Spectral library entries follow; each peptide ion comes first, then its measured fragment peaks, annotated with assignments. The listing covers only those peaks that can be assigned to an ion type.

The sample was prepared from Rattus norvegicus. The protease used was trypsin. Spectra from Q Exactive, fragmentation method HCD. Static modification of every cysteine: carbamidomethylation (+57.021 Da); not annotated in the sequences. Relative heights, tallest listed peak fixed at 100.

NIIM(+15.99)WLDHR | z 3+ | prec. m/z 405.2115
m=158.092;h=13 = y1-17
m=175.119;h=100 = y1
m=200.140;h=37 = a2
m=228.133;h=4 = b2
m=312.178;h=59 = y2
m=427.202;h=12 = y3
m=540.287;h=10 = y4
m=726.362;h=18 = y5
Match probability: 98%